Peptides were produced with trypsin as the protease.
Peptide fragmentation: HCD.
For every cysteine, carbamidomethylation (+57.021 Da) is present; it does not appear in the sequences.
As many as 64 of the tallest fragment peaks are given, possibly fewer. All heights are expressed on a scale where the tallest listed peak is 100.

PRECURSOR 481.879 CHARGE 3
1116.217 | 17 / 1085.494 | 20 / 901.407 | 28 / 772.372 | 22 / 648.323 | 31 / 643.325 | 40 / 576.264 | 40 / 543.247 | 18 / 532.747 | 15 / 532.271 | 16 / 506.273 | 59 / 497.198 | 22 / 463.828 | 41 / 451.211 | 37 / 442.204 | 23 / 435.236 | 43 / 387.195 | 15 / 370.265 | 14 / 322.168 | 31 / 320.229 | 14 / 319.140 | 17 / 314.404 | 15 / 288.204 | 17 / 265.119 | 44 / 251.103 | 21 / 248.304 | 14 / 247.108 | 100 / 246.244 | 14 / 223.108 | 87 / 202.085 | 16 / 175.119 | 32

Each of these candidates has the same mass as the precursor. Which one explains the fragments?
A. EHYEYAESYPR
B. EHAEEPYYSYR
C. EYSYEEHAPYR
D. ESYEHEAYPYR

Pick C, EYSYEEHAPYR.

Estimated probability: 99%
What each peak is: 175.119 is y1 | 435.236 is y3 | 506.273 is y4 | 643.325 is y5 | 322.168 is y5^2 | 772.372 is y6 | 901.407 is y7 | 451.211 is y7^2 | 532.747 is y8^2 | 576.264 is y9^2 | 442.204 is y7-H2O^2 | 265.119 is a2 | 223.108 is int. YS-CO | 251.103 is int. YS